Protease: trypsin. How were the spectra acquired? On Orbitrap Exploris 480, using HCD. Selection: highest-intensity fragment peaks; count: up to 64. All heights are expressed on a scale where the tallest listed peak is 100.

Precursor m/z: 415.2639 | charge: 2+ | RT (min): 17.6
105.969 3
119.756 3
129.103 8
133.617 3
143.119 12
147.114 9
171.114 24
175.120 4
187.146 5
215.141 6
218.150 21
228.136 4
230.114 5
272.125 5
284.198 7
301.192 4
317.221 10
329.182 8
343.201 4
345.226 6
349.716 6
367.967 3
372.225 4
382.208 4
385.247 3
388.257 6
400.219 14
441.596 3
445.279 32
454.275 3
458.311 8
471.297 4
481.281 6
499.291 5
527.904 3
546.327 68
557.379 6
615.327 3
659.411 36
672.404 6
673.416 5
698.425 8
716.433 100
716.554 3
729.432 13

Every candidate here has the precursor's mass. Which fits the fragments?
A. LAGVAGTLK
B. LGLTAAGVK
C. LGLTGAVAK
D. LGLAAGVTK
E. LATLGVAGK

Select C (LGLTGAVAK). Matched b and y ion counts: 2 for A, 8 for B, 11 for C, 6 for D and 2 for E.

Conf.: very high
Matched peaks:
  147.114 y1
  218.150 y2
  317.221 y3
  388.257 y4
  445.279 y5
  546.327 y6
  659.411 y7
  716.433 y8
  171.114 b2
  284.198 b3
  385.247 b4
  129.103 y1-H2O
  698.425 y8-H2O
  349.716 y8-H2O++
  143.119 a2
  187.146 int(LT-CO)
  215.141 int(LT)
  228.136 int(GAV)
  230.114 int(TGA)
  329.182 int(GLTG)
  343.201 int(LTGA)
Probable second peptide in the scan: VGDVIAVR (2+), giving y1 175.120, b3 272.125, y3 345.226, y4 458.311, y5 557.379, y6 672.404, y7 729.432